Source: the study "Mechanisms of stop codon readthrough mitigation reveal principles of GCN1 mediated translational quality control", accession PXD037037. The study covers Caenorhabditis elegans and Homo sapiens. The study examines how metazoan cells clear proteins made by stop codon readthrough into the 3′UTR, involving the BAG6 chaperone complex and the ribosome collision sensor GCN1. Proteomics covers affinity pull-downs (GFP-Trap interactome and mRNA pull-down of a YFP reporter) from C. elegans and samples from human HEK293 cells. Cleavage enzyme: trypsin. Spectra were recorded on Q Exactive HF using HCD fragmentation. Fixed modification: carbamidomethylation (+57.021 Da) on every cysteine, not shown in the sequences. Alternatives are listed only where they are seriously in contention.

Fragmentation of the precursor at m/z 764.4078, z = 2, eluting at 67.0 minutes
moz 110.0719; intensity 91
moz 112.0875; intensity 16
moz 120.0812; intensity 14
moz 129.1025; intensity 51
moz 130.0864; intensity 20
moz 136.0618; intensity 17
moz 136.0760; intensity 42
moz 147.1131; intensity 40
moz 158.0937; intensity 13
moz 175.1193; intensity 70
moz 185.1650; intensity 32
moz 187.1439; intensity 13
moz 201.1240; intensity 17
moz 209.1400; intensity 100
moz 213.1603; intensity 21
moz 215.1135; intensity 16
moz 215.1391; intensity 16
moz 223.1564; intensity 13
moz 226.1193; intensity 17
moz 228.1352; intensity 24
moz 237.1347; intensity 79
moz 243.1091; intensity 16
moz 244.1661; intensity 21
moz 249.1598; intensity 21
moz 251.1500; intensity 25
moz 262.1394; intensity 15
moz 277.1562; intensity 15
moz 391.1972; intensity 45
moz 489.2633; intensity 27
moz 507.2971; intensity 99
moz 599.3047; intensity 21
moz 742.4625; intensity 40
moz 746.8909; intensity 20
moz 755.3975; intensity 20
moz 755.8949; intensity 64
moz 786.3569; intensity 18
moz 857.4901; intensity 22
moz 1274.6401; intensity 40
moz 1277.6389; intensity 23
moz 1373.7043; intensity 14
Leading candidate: HVYDRDLAAVGVGR
Probability correct: 0.90
PTMs: none; Monoisotopic mass: 1526.7954 Da; Matched intensity: 60%; Bonds covered: 6 of 13; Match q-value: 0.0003; From protein: Cytochrome b-c1 complex subunit 1, mitochondrial (ucr-1, P98080); Residues: 439-452; Observed mass: 1526.801 Da
What each peak is: 209.1400 = a2; 507.2971 = y10 2+; 110.0719 = Imm-H; 237.1347 = b2; 175.1193 = y1; 755.8949 = precursor-NH3 2+; 136.0760 = Imm-Y; 1274.6401 = y12-NH3; 742.4625 = y8; 228.1352 = internal-AVG; 857.4901 = y9; 599.3047 = b11 2+; 755.3975 = precursor-H2O 2+; 786.3569 = b6; 215.1135 = y2-NH3; 112.0875 = Imm-R-NH3; 158.0937 = y1-NH3